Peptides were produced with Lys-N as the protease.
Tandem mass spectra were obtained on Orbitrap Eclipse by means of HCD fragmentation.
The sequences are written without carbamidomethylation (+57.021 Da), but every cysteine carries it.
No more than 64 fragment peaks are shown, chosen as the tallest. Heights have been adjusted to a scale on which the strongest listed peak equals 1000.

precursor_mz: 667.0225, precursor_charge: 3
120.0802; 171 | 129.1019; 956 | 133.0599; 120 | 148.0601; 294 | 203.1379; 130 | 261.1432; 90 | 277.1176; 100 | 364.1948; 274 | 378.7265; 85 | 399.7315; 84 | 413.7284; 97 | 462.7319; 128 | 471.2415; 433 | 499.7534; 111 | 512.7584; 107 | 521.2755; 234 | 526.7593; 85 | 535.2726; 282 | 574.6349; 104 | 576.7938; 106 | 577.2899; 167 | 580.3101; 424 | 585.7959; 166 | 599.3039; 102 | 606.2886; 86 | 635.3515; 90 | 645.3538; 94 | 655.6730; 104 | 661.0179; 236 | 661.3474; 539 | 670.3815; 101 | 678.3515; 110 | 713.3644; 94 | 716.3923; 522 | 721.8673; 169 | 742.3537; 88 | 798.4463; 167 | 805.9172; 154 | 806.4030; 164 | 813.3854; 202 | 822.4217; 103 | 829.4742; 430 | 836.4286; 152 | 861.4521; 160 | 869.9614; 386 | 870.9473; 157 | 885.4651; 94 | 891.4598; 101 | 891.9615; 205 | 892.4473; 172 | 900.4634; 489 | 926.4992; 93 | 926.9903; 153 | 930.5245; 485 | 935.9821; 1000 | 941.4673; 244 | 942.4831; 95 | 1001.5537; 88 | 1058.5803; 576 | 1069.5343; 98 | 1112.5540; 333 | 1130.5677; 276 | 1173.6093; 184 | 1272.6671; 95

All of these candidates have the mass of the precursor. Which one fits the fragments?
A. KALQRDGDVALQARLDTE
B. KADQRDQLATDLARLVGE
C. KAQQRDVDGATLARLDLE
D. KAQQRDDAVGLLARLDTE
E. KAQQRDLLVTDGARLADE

Option C: KAQQRDVDGATLARLDLE. b and y ion matches: 4 for A, 5 for B, 23 for C, 10 for D and 8 for E.

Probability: 0.99
Annotated peaks: y1 = 148.0601, y2 = 261.1432, b6^2 = 364.1948, b7^2 = 413.7284, b8-NH3^2 = 462.7319, b8^2 = 471.2415, b9^2 = 499.7534, y10-NH3^2 = 521.2755, b10-NH3^2 = 526.7593, b10^2 = 535.2726, b11-H2O^2 = 576.7938, b11^2 = 585.7959, y5 = 645.3538, precursor-H2O^3 = 661.0179, precursor-NH3^3 = 661.3474, y6 = 716.3923, y7 = 829.4742, y15^2 = 836.4286, b16-NH3^2 = 861.4521, b16^2 = 869.9614, y16-H2O^2 = 891.4598, y16-H2O^2+i = 891.9615, y16^2 = 900.4634, b17^2 = 926.4992, y8 = 930.5245, y17^2 = 935.9821, b8 = 941.4673, y9 = 1001.5537, y10 = 1058.5803, b10 = 1069.5343, y11 = 1173.6093, y12 = 1272.6671